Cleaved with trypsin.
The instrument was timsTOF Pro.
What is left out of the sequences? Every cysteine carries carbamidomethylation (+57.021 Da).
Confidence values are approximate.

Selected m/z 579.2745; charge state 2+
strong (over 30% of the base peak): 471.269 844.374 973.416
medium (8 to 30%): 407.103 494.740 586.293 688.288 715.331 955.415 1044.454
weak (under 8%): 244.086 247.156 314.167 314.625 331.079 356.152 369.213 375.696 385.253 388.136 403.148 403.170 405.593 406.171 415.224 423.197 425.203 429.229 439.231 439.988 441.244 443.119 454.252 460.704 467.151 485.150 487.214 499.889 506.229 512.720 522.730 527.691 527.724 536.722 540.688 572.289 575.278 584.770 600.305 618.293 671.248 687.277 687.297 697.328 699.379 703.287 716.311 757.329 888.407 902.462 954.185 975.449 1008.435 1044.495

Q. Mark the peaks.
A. 314.167 b3; 425.203 b4-H2O; 471.269 y4; 487.214 y8++; 522.730 y9++; 586.293 y5; 687.277 b6; 697.328 y6-H2O; 715.331 y6; 844.374 y7; 955.415 y8-H2O; 973.416 y8; 1044.454 y9

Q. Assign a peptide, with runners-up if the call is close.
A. LAEEEDPQAR, probability 99%

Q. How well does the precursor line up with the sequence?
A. The calculated m/z equals 579.2753; accordingly, the error equals -1.4 ppm.

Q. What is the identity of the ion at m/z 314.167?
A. The ion observed at m/z 314.167 is b3. It represents the first 3 residues (LAE), charge 1+.

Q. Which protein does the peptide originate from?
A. histidine kinase (CCNA_02606, A0A0H3CCJ6), residues 501 to 510.